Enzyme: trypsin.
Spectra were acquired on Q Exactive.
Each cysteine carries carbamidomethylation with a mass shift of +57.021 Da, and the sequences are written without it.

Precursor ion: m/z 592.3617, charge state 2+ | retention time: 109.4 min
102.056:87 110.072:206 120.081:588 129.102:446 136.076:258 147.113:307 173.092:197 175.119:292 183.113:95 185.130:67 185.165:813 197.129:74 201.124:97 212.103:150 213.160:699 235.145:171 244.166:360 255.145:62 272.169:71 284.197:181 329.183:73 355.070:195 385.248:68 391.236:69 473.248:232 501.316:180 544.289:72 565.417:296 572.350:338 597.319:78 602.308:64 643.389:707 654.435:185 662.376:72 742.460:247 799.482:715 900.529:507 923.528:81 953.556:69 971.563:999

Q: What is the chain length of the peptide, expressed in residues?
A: It contains 13 residues.

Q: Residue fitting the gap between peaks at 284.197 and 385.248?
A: Here the gap is 101.051, a match for threonine (T) with its residue mass of 101.048.

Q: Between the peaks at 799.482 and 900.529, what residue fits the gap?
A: Here the gap is 101.047, a match for threonine (T) with its residue mass of 101.048.

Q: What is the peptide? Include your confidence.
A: VLATGVAAALAAR
ID confidence: 0.99

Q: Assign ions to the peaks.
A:
173.09: internal-AT
175.12: y1
185.13: internal-LA
185.17: a2
213.16: b2
284.20: b3
329.18: internal-ATGV
385.25: b4
501.32: y5
572.35: y6
643.39: y7
742.46: y8
799.48: y9
900.53: y10
953.56: y11-18
971.56: y11